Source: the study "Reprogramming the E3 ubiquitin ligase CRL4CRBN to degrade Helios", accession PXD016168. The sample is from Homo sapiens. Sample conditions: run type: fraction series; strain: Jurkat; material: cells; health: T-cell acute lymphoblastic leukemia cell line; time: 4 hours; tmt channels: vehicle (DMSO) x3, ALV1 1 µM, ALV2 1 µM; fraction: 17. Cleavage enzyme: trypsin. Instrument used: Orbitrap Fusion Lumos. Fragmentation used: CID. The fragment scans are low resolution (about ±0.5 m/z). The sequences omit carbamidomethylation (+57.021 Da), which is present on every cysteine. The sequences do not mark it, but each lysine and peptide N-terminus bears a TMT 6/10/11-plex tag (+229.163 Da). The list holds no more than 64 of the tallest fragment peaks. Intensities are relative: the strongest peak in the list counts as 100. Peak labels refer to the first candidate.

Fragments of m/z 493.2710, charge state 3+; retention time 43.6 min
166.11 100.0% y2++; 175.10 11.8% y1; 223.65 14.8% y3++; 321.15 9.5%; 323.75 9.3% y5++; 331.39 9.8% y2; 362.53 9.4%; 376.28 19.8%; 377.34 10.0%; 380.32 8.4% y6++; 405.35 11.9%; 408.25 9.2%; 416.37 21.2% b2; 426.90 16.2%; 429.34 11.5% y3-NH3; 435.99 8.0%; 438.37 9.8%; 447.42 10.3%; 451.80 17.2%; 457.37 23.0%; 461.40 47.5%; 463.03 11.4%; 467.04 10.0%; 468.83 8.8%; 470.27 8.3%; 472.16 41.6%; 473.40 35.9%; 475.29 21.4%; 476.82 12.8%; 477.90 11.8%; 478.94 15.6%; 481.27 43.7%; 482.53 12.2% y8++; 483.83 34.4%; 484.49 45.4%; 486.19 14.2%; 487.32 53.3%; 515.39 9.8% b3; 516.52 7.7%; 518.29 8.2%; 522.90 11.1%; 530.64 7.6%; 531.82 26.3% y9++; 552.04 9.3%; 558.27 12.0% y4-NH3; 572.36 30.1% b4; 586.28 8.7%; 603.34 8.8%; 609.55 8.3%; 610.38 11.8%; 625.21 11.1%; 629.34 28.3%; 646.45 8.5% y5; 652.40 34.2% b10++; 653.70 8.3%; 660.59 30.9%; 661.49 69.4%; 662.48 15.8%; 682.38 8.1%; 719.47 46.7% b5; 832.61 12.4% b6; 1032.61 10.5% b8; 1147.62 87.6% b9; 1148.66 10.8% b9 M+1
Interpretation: GEVGFLAEDRR (prob. 99%)
Modified residues: only the fixed ones
Molecular formula: C61[13C]4H105N18[15N]O20
Bonds covered: 8 of 10
Protein match: DNA-binding protein SMUBP-2 (IGHMBP2, P38935)
Protein positions: 586-596
Protein's organism: Homo sapiens
Measured neutral mass: 1476.791 Da
Residues the ladder does not order: G1-E2, A7-E8